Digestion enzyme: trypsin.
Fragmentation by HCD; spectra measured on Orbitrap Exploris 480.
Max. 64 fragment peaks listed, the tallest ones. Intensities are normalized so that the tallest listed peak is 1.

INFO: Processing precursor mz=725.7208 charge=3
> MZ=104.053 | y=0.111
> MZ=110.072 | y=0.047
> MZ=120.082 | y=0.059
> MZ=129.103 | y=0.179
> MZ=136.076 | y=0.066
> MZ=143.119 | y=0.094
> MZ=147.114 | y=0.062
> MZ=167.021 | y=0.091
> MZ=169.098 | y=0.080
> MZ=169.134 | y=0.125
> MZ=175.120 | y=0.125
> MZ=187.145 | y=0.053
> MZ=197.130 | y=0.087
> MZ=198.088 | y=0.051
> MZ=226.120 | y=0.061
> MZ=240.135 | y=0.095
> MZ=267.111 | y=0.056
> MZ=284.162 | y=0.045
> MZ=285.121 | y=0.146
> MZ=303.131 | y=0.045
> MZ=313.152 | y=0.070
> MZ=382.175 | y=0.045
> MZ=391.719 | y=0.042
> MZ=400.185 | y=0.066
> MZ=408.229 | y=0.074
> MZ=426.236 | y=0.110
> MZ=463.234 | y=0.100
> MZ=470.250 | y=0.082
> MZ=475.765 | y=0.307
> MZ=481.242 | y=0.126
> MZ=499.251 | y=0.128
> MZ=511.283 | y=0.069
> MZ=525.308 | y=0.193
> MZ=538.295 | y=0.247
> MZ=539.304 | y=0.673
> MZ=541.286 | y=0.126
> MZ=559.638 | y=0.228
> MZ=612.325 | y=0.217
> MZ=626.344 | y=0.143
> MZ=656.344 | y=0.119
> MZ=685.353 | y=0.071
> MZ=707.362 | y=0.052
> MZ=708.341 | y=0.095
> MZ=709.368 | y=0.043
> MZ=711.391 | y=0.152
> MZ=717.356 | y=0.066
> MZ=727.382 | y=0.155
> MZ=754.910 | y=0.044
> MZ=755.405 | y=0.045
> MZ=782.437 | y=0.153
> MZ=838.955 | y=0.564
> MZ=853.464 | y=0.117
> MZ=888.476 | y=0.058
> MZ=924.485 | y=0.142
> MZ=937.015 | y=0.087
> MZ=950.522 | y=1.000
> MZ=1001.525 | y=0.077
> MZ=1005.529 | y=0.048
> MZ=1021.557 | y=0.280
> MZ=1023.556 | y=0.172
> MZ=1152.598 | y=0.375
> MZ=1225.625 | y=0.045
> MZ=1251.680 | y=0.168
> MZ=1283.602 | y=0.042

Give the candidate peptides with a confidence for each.
AGSSPVPAGSLVMAPAAVAAHTGR
Assignment confidence: almost certain, 99%

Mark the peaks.
* 104.053 = imm(M)
* 110.072 = imm(H)
* 169.098 = internal-PA
* 169.134 = internal-PV-CO
* 175.120 = y1
* 197.130 = internal-PV
* 198.088 = b3-H2O
* 226.120 = internal-PAG
* 240.135 = internal-APA
* 284.162 = internal-SPV
* 285.121 = b4-H2O
* 303.131 = b4
* 313.152 = internal-PAGS
* 382.175 = b5-H2O
* 391.719 = y8++
* 400.185 = b5
* 426.236 = internal-PAGSL
* 470.250 = y4
* 475.765 = y10++
* 481.242 = b6-H2O
* 499.251 = b6
* 511.283 = y11++
* 525.308 = internal-PAGSLV
* 541.286 = y5
* 612.325 = y6
* 626.344 = y13++
* 711.391 = y7
* 754.910 = y16++
* 782.437 = y8
* 838.955 = y18++
* 853.464 = y9
* 888.476 = y19++
* 924.485 = b11
* 937.015 = y20++
* 950.522 = y10
* 1005.529 = b12-H2O
* 1021.557 = y11
* 1023.556 = b12
* 1152.598 = y12
* 1225.625 = b14
* 1251.680 = y13

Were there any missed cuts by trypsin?
No, none.

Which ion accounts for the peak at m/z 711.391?
You are looking at y7 at m/z 711.391, which corresponds to the last 7 residues (VAAHTGR), charge 1+.